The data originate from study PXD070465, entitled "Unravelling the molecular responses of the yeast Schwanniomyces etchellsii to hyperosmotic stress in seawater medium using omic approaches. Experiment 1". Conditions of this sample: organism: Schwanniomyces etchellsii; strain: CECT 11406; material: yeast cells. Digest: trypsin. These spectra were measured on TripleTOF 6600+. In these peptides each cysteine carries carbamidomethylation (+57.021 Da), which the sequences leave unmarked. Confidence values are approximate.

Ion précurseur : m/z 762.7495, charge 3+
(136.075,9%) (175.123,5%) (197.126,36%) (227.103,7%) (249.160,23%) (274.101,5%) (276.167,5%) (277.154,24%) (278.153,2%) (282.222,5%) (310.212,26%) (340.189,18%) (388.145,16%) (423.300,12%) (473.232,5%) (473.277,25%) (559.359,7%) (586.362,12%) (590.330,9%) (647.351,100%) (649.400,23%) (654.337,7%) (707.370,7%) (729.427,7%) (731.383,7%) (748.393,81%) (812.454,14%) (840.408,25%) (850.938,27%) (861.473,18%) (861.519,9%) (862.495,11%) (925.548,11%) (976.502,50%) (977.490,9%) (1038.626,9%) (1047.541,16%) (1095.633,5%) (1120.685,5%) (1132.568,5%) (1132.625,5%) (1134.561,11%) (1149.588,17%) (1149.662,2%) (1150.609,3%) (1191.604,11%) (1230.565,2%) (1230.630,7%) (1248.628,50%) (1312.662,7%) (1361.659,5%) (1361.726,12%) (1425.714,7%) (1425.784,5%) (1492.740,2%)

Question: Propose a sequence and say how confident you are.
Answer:
#1 LYPVIPELIGGSADLTGSNLTR, very strong

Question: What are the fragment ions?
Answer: [(136.08, "imm(Y)"), (227.10, "internal-PE"), (249.16, "a2"), (274.10, "internal-SAD"), (276.17, "y2"), (277.15, "b2"), (310.21, "internal-PVI"), (340.19, "internal-IPE"), (473.28, "b4"), (586.36, "b5"), (590.33, "y5"), (647.35, "y6"), (748.39, "y7"), (812.45, "b7"), (850.94, "y17²⁺"), (861.47, "y8"), (925.55, "b8"), (976.50, "y9"), (1038.63, "b9"), (1047.54, "y10"), (1095.63, "b10"), (1134.56, "y11"), (1191.60, "y12"), (1230.63, "y13-H2O"), (1248.63, "y13"), (1361.73, "y14"), (1425.78, "b14")]

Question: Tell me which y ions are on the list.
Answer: y2, y5, y6, y7, y8, y9, y10, y11, y12, y13, y14 and y17.